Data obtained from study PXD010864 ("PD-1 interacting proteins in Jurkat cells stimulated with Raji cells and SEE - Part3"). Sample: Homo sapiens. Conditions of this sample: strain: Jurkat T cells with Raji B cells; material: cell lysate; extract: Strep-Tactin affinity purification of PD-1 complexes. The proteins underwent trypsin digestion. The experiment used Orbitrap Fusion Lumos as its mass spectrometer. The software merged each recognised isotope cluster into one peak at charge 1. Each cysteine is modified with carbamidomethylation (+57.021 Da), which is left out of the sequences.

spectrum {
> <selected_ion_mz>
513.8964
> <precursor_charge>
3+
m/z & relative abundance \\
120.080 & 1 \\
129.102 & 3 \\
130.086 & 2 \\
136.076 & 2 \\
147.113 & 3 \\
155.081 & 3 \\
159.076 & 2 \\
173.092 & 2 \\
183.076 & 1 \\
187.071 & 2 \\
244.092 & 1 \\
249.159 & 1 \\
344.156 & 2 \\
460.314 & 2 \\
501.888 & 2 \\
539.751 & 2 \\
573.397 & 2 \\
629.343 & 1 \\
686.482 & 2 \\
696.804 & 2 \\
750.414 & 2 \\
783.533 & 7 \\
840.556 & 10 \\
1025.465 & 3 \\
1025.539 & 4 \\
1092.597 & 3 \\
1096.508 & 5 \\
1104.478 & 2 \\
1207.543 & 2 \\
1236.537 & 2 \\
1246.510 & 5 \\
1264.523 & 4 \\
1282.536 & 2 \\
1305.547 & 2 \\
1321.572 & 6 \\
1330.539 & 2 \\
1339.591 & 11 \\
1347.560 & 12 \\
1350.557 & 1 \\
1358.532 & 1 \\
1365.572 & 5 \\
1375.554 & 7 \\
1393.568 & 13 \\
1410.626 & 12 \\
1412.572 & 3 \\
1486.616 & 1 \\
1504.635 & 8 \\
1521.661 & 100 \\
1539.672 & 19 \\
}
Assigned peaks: none
Peptide: not identified
Observed mass: 1538.667 Da